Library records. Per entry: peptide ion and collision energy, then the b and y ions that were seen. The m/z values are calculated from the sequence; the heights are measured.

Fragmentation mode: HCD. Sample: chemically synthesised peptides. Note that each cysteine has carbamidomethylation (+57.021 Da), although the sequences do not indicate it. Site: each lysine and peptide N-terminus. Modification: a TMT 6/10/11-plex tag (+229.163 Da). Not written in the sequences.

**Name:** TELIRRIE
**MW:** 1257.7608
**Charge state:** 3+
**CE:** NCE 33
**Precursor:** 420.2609
# peak_mz,int,ion
460.260,1000,b2
400.261,406,y6++
573.345,391,b3
331.218,174,b1
417.246,145,y3
148.060,130,y1
421.768,116,b5++
464.782,43,y7++
499.819,43,b6++
261.145,29,y2
686.429,29,b4
$$$$

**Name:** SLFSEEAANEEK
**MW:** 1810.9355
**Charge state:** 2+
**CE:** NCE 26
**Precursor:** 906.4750
# peak_mz,int,ion
376.276,1000,y1
577.355,880,b3
430.286,860,b2
890.478,840,y6
1235.595,750,y9
922.472,730,b6
505.318,660,y2
819.441,640,y5
793.429,620,b5
1019.521,610,y7
317.202,530,b1
748.404,530,y4
993.509,530,b7
1382.664,520,y10
1064.546,430,b8
1436.674,410,b11
664.387,350,b4
1307.632,330,b10
634.361,310,y3
1148.563,310,y8
1495.748,250,y11
1178.589,180,b9
$$$$

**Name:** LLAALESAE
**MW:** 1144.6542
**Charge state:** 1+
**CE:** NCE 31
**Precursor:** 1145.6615
# peak_mz,int,ion
598.413,1000,b4
527.375,850,b3
840.539,740,b6
711.497,650,b5
456.338,610,b2
343.254,530,b1
927.571,400,b7
998.608,150,b8
306.130,50,y3
$$$$

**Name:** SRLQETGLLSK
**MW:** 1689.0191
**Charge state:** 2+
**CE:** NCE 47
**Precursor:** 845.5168
# peak_mz,int,ion
376.276,1000,y1
473.303,961,b2
463.308,824,y2
317.202,608,b1
586.387,490,b3
576.392,373,y3
843.489,353,b5
501.283,294,b7++
746.497,235,y5
1001.558,235,b7
714.446,216,b4
847.545,196,y6
$$$$

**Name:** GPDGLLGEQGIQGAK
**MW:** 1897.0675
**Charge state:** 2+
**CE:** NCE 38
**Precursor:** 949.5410
# peak_mz,int,ion
499.271,1000,b3
376.276,430,y1
504.334,370,y3
287.192,280,b1
669.377,220,b5
632.393,200,y4
556.293,170,b4
447.313,140,y2
782.461,140,b6
802.498,120,y6
1116.621,100,y9
968.525,90,b8
1153.605,80,b10
615.356,70,y10++
930.557,70,y7
839.482,60,b7
1096.584,50,b9
1229.705,50,y10
1399.811,50,y12
745.477,40,y5
1266.689,30,b11
384.244,20,b2
1059.600,20,y8
1394.748,10,b12
$$$$

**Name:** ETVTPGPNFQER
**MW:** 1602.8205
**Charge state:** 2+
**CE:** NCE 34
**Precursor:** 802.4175
# peak_mz,int,ion
944.458,1000,y8
660.377,990,b4
559.329,600,b3
359.213,550,b1
460.260,470,b2
175.119,400,y1
1245.622,380,y11
1045.506,350,y9
814.451,210,b6
1144.575,170,y10
847.406,100,y7
1429.716,100,b11
1025.547,90,b8
790.384,80,y6
579.289,50,y4
304.162,40,y2
1172.615,40,b9
432.220,30,y3
472.733,20,y8++
523.257,20,y9++
1300.673,20,b10
$$$$